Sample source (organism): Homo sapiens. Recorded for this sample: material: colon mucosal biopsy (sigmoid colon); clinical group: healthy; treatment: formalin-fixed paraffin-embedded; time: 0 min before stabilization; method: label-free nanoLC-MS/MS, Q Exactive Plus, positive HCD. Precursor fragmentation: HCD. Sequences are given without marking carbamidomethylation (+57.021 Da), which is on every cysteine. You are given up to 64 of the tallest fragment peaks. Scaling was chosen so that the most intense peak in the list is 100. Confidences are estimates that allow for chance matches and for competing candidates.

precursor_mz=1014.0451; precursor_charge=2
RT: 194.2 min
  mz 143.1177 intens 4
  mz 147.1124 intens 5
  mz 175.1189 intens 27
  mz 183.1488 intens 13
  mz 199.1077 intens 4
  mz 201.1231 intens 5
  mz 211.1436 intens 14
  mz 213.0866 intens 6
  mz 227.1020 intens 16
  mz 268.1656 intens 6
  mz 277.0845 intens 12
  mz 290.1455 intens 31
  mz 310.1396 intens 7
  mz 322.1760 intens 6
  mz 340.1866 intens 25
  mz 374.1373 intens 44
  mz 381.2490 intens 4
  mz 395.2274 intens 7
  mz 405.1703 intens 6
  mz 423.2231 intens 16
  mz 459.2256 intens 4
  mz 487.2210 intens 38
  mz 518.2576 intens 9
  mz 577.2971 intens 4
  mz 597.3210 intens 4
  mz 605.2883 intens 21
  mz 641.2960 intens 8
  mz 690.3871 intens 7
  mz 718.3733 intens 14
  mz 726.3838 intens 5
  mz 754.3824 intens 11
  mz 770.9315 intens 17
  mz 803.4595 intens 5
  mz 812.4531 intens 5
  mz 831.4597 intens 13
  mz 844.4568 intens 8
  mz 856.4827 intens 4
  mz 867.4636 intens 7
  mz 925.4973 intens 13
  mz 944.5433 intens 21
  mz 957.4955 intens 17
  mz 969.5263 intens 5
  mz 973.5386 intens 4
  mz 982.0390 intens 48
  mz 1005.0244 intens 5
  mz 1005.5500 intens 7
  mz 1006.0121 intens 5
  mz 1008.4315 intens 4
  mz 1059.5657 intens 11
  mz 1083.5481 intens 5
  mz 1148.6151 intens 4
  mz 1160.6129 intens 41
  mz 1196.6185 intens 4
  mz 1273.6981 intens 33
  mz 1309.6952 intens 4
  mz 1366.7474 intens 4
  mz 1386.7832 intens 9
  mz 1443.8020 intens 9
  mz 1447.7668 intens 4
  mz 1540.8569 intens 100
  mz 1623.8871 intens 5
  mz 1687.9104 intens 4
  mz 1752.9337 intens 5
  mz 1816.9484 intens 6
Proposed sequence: LPEM[+15.9949]PGLITDILLSLDDR
Match confidence: 0.99
Other candidates: none found
Elemental formula: C89H151N21O30S; Error: +4.9 ppm; Explained intensity: 89%; Protein: Methanethiol oxidase (SELENBP1, Q13228); Observed mass: 2026.076 Da; Residues whose order the peaks leave open: none
Marked peaks:
- 1540.86: y14
- 982.04: precursor-CH4SO^2+
- 374.14: PEM[+15.9949] internal
- 1160.61: y10
- 487.22: b4
- 1273.70: y11
- 290.15: y2
- 175.12: y1
- 340.19: b3
- 944.54: y8
- 605.29: y5
- 770.93: y14^2+
- 957.50: y17^2+
- 423.22: b4-CH4SO
- 227.10: PE internal
- 718.37: y6
- 211.14: b2
- 183.15: a2
- 831.46: y7
- 925.50: y17-CH4SO^2+
- 277.08: EM[+15.9949] internal
- 754.38: b7
- 1059.57: y9
- 1443.80: y13
- 518.26: y4
- 1386.78: y12
- 844.46: y15^2+
- 641.30: b6
- 867.46: b8
- 322.18: b3-H2O
- 268.17: PGL internal
- 405.17: y3
- 1816.95: y16
- 1623.89: y15-CH4SO
- 1005.02: precursor-H2O^2+
- 1083.55: b10
- 201.12: LS internal
- 812.45: y15-CH4SO^2+
- 1752.93: y16-CH4SO
- 726.38: a7
- 1196.62: b11
- 577.30: b6-CH4SO
- 459.23: a4
- 1309.70: b12
- 199.11: PE-CO internal
- 381.25: PGLI internal
- 597.32: PGLITD internal